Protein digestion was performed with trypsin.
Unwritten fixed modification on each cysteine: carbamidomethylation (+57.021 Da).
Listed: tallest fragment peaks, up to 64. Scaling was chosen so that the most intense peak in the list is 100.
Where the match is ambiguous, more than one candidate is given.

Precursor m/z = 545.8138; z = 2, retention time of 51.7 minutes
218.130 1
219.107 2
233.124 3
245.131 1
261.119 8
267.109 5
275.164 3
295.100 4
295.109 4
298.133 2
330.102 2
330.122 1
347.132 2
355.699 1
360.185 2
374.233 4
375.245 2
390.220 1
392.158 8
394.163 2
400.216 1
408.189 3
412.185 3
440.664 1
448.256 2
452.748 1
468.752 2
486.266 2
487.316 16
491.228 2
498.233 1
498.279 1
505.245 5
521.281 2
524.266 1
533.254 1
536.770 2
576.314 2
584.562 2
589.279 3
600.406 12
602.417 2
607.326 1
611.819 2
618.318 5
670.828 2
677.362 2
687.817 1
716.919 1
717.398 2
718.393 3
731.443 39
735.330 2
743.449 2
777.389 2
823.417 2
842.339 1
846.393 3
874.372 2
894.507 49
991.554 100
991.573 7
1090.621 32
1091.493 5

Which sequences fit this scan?
- VPYMLIVGAK (0.99)

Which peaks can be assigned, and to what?
m/z 360.185: b(3)+
m/z 374.233: y(4)+
m/z 392.158: internal PYM
m/z 408.189: internal YML
m/z 487.316: y(5)+
m/z 491.228: b(4)+
m/z 505.245: internal PYML
m/z 600.406: y(6)+
m/z 717.398: b(6)+
m/z 731.443: y(7)+
m/z 894.507: y(8)+
m/z 991.573: y(9)+
m/z 1090.621: p+

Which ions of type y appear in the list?
y4, y5, y6, y7, y8 and y9.

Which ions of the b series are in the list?
b3, b4 and b6.

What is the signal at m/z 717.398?
The peak at m/z 717.398 is b(6)+: the first 6 residues (VPYMLI), charge 1+.